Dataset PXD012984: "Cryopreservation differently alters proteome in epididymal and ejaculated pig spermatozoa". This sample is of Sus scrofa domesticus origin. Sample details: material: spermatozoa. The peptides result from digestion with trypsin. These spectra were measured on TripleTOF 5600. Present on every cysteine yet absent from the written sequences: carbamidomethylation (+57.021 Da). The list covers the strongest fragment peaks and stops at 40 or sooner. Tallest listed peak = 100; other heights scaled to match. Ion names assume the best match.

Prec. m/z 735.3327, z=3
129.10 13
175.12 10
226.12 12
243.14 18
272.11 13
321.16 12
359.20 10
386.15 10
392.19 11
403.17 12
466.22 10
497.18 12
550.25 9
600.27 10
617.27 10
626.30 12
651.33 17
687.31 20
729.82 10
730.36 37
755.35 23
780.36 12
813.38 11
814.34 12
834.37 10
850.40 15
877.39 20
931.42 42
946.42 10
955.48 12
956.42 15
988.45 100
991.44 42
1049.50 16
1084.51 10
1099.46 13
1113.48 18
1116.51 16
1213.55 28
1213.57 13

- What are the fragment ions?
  {"175.12": "y1 +R", "600.27": "y4 +QCH", "687.31": "y5 +S", "834.37": "y6 +F", "931.42": "y7 +P", "466.22": "y7^2", "988.45": "y8 +G", "1116.51": "y9 +Q", "1213.55": "y10 +P", "243.14": "b2 +KN", "403.17": "b3 +C", "617.27": "b5 +DV", "730.36": "b6 +L", "877.39": "b7 +M[Oxidation]", "991.44": "b8 +N", "1099.46": "y9-17", "550.25": "y9-17^2", "226.12": "b2-17", "386.15": "b3-17"}

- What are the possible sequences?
  KNCDVLM[Oxidation]NPQGPFSQCHR (prob. 99%)

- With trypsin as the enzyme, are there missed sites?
  1, after K1.

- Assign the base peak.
  The peak at m/z 988.45 is assigned to y8, which represents the last 8 residues (GPFSQCHR), charge 1+.